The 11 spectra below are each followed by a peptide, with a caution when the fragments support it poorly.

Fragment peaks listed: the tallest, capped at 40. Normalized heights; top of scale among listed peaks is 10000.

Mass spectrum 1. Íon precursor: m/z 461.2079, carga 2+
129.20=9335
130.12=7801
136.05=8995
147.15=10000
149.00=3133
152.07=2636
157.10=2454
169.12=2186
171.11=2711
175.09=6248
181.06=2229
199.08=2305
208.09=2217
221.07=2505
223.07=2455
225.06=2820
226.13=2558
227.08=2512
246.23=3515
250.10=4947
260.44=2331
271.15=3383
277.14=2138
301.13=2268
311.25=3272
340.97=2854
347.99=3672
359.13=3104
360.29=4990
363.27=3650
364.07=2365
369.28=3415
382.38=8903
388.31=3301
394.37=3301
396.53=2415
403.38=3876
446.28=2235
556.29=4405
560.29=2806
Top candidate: T(ph)PSPPGTGK (leaning, 75%); else TPS(ph)PPGTGK (doubtful, 25%)
Fragment ions, assuming the first: 147.15 y1, 556.29 y6, 560.29 b5, 129.20 y1-H2O, 181.06 b2-H3PO4

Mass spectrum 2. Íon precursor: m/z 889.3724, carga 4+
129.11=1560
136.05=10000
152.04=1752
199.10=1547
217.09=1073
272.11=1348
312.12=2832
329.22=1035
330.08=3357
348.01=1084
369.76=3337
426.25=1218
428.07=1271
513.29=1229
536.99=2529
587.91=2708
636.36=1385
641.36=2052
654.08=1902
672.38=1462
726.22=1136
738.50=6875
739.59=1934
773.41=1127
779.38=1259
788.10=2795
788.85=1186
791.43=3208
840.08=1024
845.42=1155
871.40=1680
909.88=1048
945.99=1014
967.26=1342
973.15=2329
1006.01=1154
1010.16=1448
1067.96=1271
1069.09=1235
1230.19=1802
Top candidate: no peptide assigned

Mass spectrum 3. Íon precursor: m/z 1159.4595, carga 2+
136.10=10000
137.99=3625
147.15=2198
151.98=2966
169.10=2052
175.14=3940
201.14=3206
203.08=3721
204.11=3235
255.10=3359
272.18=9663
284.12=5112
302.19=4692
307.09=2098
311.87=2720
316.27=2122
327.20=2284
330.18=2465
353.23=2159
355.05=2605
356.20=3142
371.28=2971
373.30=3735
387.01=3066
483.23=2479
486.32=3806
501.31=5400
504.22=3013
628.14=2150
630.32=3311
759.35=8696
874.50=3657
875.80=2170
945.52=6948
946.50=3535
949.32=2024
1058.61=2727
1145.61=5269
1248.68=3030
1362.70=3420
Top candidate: SDVS(ph)DIGSDNCSLADEEQTPR (tentative, 60%); else SDVSDIGS(ph)DNCSLADEEQTPR (doubtful, 35%)
Fragment ions, assuming the first: 272.18 y2, 373.30 y3, 501.31 y4, 630.32 y5, 759.35 y6, 874.50 y7, 945.52 y8, 1058.61 y9, 1145.61 y10, 1248.68 y11, 1362.70 y12, 203.08 b2, 302.19 b3, 356.20 y3-NH3, 483.23 y4-H2O, 284.12 b3-H2O, 371.28 b4-H3PO4, 486.32 b5-H3PO4, 175.14 y1 or a2, 946.50 y8 isotope

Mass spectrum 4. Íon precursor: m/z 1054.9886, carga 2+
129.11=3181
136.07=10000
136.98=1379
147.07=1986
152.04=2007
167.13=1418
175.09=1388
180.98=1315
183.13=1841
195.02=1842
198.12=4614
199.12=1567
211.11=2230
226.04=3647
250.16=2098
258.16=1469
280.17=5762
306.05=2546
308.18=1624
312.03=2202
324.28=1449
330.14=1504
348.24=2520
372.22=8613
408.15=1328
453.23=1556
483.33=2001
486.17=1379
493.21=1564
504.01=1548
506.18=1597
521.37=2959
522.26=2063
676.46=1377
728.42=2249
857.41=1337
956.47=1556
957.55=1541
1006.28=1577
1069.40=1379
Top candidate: unidentified

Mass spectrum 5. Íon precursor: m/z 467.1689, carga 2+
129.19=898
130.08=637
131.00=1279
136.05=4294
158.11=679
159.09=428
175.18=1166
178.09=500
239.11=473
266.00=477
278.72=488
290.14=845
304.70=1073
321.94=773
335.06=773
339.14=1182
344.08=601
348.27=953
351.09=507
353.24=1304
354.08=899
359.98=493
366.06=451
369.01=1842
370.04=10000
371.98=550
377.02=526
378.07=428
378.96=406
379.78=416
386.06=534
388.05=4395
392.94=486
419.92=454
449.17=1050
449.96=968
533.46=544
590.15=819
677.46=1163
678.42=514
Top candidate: SASGS(ph)SSDR (tentative, 40%); else SASGSS(ph)SDR (doubtful, 25%); else SAS(ph)GSSSDR (doubtful, 20%); else SASGSSS(ph)DR (doubtful, 10%)
Fragment ions, assuming the first: 175.18 y1, 290.14 y2, 377.02 y3, 388.05 y7 2+, 158.11 y1-NH3, 590.15 y6-H3PO4, 677.46 y7-H3PO4, 339.14 y7-H3PO4 2+, 371.98 b5-H3PO4, 131.00 a2, 678.42 y7-H3PO4 isotope

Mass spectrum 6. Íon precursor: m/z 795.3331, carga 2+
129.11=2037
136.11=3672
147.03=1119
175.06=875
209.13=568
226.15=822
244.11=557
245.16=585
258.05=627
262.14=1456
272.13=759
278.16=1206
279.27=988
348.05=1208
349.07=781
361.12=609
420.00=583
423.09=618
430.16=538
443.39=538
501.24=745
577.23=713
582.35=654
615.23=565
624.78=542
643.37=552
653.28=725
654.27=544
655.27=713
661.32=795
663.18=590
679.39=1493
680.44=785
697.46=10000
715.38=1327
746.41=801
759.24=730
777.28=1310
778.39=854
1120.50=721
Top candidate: DKKES(ph)TDESEVDK (tentative, 60%); else DKKEST(ph)DESEVDK (doubtful, 35%); else DKKESTDES(ph)EVDK (doubtful, 5%)
Fragment ions, assuming the first: 147.03 y1, 262.14 y2, 361.12 y3, 577.23 y5, 501.24 b4, 129.11 y1-H2O, 245.16 y2-NH3, 1120.50 y10-H3PO4, 624.78 y11-H3PO4 2+, 226.15 b2-H2O, 746.41 precursor-H3PO4 2+

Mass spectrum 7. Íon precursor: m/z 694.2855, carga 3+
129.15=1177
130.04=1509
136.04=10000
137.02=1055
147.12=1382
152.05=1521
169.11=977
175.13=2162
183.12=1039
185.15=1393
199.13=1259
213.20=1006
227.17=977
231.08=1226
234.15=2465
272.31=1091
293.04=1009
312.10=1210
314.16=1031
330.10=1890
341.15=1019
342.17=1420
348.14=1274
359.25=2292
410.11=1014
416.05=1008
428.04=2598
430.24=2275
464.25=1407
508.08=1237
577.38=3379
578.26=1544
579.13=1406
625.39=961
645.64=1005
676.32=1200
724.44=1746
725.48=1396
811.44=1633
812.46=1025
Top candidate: no reliable match

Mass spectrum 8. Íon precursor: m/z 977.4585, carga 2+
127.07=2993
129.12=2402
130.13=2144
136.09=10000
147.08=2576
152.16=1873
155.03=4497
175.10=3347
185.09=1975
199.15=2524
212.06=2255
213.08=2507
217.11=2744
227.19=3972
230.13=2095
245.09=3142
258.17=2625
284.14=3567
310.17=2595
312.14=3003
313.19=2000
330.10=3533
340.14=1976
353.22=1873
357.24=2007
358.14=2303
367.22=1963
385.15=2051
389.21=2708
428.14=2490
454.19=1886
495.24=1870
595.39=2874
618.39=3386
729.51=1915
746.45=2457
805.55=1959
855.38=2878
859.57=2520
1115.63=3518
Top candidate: GPETSS(ph)LDLDIQTQLEK (tentative, 55%); else GPETS(ph)SLDLDIQTQLEK (doubtful, 35%); else GPET(ph)SSLDLDIQTQLEK (doubtful, 10%)
Fragment ions, assuming the first: 147.08 y1, 389.21 y3, 618.39 y5, 746.45 y6, 859.57 y7, 155.03 b2, 284.14 b3, 385.15 b4, 129.12 y1-H2O, 258.17 y2-H2O, 367.22 b4-H2O, 454.19 b5-H2O, 127.07 a2, 357.24 a4

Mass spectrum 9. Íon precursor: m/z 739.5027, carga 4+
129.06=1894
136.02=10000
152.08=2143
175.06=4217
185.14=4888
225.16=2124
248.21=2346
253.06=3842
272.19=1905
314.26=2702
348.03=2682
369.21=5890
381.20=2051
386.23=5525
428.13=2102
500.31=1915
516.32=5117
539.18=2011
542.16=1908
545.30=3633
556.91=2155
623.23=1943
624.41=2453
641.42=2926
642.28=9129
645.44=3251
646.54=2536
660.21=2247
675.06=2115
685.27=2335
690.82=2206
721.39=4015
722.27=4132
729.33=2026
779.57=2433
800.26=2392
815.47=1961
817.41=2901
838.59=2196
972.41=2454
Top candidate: no peptide assigned

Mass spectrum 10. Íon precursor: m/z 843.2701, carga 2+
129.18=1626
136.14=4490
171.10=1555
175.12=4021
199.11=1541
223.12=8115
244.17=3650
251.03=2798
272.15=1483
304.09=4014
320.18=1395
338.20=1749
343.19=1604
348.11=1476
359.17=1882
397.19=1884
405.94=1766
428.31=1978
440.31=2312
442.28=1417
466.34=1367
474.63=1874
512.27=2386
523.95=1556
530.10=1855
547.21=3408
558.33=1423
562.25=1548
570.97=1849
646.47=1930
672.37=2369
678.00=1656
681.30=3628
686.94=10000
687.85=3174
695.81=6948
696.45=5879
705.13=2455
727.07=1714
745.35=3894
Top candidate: no confident match

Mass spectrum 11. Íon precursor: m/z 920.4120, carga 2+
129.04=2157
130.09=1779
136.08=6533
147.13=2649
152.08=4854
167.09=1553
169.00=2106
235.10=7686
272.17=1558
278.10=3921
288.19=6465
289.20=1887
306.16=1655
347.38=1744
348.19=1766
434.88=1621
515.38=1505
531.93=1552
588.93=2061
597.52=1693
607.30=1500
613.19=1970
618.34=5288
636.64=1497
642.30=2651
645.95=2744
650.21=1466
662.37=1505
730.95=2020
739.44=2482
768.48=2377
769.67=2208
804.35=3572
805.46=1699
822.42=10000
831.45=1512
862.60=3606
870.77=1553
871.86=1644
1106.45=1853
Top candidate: unidentified

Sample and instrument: The sample was sourced from Mus musculus. The measurements were made on Orbitrap Fusion Lumos. Fragments were measured at unit resolution, so match them within 0.5 m/z.